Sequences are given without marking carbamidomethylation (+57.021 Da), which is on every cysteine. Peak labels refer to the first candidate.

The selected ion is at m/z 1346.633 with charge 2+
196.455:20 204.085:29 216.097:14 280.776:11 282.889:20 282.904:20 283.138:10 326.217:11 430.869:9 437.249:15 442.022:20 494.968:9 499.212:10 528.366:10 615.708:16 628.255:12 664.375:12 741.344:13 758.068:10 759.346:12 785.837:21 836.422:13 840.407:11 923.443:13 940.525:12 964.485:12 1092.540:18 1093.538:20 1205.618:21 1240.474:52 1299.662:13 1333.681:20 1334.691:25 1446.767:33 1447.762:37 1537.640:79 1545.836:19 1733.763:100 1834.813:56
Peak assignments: y3 at 437.249 | y5 at 664.375 | y7 at 836.422 | y8 at 964.485 | y9 at 1092.540 | y10 at 1205.618 | y11 at 1333.681 | y12 at 1446.767 | y13 at 1545.836 | y9 M+1 at 1093.538 | y11 M+1 at 1334.691 | y12 M+1 at 1447.762
Proposed peptide: SGCDGADNGGNAAVLQLQQGDQVYVR
Confidence: probable, 90%
Modifications: only the fixed ones
Share of listed intensity explained: 29%
Bond coverage: 9 of 25
Protein match: C1q domain-containing protein (LOC115590224, A0A671W0M6)
Position in protein: 146-171
Protein's organism: Sparus aurata
Measured neutral mass: 2691.251 Da

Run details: The sample originates from Sparus aurata. Conditions of this sample: material: skin mucus; treatment: hypoxia. Enzyme: trypsin. Acquisition was done on Q Exactive.